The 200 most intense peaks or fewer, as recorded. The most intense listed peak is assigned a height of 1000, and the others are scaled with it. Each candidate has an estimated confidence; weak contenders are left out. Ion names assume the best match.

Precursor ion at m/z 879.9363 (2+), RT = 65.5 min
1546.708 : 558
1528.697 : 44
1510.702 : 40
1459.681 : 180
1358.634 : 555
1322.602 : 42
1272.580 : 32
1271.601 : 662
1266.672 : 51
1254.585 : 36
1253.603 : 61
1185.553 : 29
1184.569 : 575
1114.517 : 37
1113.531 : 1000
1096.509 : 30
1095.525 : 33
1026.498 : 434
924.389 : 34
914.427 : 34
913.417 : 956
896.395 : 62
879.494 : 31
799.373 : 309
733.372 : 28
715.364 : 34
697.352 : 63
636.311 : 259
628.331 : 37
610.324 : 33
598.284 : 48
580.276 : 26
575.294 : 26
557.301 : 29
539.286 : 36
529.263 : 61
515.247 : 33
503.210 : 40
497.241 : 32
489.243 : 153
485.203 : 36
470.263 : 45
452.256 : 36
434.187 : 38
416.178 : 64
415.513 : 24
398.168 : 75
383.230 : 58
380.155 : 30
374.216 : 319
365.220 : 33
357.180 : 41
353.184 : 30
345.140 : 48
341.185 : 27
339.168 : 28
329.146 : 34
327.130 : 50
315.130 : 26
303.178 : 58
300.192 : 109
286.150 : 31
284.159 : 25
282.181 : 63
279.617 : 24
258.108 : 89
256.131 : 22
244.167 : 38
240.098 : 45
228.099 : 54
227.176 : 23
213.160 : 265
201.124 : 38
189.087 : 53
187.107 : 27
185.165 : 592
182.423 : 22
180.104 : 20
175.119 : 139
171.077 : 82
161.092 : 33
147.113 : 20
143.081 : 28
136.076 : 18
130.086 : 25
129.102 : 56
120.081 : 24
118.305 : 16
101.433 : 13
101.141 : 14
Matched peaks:
- y1, 175.119
- y2, 303.178
- y3, 374.216
- y4, 489.243
- y5, 636.311
- y6, 799.373
- y7, 913.417
- y8, 1026.498
- y9, 1113.531
- y10, 1184.569
- y11, 1271.601
- y12, 1358.634
- y13, 1459.681
- y14, 1546.708
- b2, 213.160
- b3, 300.192
- b8, 733.372
- y2-NH3, 286.150
- y7-NH3, 896.395
- y9-H2O, 1095.525
- y9-NH3, 1096.509
- y11-NH3, 1254.585
- y14-H2O, 1528.697
- b3-H2O, 282.181
- b4-H2O, 383.230
- b5-H2O, 470.263
- b7-H2O, 628.331
- b8-H2O, 715.364
- b12-NH3, 1253.603
- a2, 185.165
- internal ST-CO, 161.092
- internal ST-H2O, 171.077
- internal ST, 189.087
- internal IS, 201.124
- internal DAQ, 315.130
- immonium F, 120.081
- immonium Y, 136.076
- y7 M+1, 914.427
Sequence: VISTSSASINYFDAQR (99%)
PTMs: none
Formula: C76H119N21O27
Calculated monoisotopic mass: 1757.8584 Da
Precursor mass error: -0.2 ppm
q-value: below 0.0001
Measured neutral mass: 1757.858 Da
Stretches of unproven order: V1-I2

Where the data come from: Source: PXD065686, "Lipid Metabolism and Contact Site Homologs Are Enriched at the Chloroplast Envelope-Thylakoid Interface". This one is from Lathyrus oleraceus. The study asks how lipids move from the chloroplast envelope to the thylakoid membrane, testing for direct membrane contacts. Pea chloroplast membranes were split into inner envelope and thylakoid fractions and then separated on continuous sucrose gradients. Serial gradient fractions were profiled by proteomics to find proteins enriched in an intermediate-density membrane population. Sample conditions: material: chloroplast membrane fraction; extract: sucrose gradient membrane fraction, in-gel tryptic digest. The peptides result from digestion with trypsin. Measurements were performed with Orbitrap Eclipse as the instrument.